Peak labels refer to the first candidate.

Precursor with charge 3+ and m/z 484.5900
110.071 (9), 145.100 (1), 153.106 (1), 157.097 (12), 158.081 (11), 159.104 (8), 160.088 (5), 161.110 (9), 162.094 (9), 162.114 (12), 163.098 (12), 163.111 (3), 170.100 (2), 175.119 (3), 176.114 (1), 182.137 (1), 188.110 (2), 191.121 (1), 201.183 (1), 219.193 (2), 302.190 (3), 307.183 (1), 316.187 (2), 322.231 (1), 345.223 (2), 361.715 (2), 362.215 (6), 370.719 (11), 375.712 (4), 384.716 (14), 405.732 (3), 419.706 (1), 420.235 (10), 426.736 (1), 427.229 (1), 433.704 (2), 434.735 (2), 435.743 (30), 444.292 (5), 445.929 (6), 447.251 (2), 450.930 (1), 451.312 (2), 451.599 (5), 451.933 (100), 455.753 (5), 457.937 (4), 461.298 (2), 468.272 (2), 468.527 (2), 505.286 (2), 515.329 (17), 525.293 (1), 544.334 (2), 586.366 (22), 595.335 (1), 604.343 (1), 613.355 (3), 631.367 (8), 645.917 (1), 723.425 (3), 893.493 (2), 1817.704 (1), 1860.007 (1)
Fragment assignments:
175.119  y1
345.223  y3
444.292  y4
515.329  y5
586.366  y6
723.425  y7
362.215  y7^2
405.732  y8^2
461.298  b2
433.704  b5^2
893.493  y9-H3PO4
447.251  y9-H3PO4^2
544.334  b3-H3PO4
631.367  b4-H3PO4
384.716  b5-H3PO4^2
420.235  b6-H3PO4^2
455.753  b7-H3PO4^2
505.286  b8-H3PO4^2
451.933  p-H3PO4^3
110.071  H immonium
Sequence: [iTRAQ8plex]-GVT[Phospho]SHAAVVAR - good, 85%; else [iTRAQ8plex]-GVTS[Phospho]HAAVVAR - speculative, 15%
Too few site-determining ions to place the modification firmly.
Chemical formula: C52[13C]7H103N19[15N]O20P
Theoretical neutral mass: 1450.7600 Da
Mass error: -8.2 ppm
Bond coverage: 8 of 10
Neutral mass: 1450.748 Da

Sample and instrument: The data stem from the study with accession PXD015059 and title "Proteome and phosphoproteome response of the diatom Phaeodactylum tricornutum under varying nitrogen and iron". The sample is from Phaeodactylum tricornutum. Conditions of this sample: material: cells; fraction: fraction 1. Recorded on LTQ Orbitrap Velos.